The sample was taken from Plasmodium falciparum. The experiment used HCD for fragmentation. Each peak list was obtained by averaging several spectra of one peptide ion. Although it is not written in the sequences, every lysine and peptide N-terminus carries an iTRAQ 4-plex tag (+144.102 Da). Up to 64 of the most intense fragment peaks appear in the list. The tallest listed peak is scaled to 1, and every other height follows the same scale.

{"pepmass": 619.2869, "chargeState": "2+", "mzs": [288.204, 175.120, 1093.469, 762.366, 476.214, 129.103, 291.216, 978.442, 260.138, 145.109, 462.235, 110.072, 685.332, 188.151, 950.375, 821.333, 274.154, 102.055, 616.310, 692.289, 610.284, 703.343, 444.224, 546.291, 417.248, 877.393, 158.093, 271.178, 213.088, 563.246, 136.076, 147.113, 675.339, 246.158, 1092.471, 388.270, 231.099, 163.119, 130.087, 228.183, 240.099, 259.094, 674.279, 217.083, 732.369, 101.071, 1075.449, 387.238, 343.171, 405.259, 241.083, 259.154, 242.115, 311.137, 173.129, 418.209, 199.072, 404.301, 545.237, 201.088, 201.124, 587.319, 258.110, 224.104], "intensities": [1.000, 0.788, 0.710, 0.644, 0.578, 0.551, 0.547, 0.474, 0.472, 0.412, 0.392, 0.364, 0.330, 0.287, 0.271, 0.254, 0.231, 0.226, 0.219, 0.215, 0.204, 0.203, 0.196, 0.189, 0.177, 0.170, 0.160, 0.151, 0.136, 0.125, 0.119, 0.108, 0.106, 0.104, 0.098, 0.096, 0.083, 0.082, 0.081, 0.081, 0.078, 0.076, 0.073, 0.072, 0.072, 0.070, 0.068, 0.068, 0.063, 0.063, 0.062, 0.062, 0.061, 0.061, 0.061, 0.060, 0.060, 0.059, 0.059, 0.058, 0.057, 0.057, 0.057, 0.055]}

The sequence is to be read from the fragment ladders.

Converting the precursor at m/z 619.2869 (2+) to neutral mass gives 1236.559 Da.

y ions: C-terminus first, starting mass water plus a proton (19.018):
y1 175.120: +156.102 = R
y2 288.204: +113.084 = L/I
y3 417.248: +129.044 = E
y4 546.291: +129.043 = E
y5 675.339: +129.048 = E
y6 762.366: +87.027 = S
y7 877.393: +115.027 = D
y8 978.442: +101.049 = T
Step from the last y ion to MH+: 259.12 = D with the terminal +144.10

b series read N-terminus first; origin at a proton (1.007):
b1 260.138: +259.131 = D with the terminal +144.10
b3 476.214: +216.076 = possibly C + L/I, or D + T, or E + S
b4 563.246: +87.032 = S
b5 692.289: +129.043 = E
b6 821.333: +129.044 = E
b7 950.375: +129.042 = E
Step from the last b ion to MH+ less water: 269.18 = possibly L/I + R

Match = DTDSEEEIR, mass (calc.) = 1236.559 Da. The mass differences alone cannot distinguish L from I.

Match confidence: 0.99
Marked peaks: 288.20 is y2+; 175.12 is y1+; 762.37 is y6+; 476.21 is b3+; 978.44 is y8+; 260.14 is b1+; 145.11 is intact tag; 950.38 is b7+; 821.33 is b6+; 102.06 is E immonium; 692.29 is b5+; 610.28 is precursor-H2O++; 546.29 is y4+; 417.25 is y3+; 877.39 is y7+; 158.09 is y1-NH3+; 271.18 is y2-NH3+; 563.25 is b4+; 675.34 is y5+; 231.10 is EE-CO internal; 259.09 is EE internal; 674.28 is b5-H2O+; 217.08 is TD internal; 343.17 is b2-H2O+; 241.08 is EE-H2O internal; 199.07 is TD-H2O internal; 545.24 is b4-H2O+